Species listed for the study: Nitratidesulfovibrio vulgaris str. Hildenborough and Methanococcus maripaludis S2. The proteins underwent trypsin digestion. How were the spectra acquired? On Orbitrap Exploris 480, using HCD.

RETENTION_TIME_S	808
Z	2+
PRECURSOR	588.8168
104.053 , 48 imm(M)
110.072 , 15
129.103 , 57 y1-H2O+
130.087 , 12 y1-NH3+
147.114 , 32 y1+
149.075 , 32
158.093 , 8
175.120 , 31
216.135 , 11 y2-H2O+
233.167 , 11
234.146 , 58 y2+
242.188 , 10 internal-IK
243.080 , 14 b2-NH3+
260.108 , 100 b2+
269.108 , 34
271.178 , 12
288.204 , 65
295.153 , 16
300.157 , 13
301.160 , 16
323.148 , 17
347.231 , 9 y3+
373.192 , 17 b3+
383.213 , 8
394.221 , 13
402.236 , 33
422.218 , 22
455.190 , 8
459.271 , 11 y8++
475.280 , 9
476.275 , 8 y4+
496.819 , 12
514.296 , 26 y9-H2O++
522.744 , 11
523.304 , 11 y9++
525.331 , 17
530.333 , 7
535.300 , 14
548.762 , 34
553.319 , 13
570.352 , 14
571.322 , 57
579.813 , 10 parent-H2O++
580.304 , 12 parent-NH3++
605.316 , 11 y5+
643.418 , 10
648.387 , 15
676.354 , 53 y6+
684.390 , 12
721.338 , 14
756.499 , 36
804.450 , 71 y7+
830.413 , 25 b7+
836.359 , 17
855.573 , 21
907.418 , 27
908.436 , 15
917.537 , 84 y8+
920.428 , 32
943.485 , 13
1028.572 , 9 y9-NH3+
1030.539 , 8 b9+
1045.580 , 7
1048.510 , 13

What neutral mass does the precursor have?
1175.619 Da = 2 × (m/z − 1.00728).

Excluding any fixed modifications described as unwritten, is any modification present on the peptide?
No, there is none to report.

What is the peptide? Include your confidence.
MQIKAEEISK (0.90)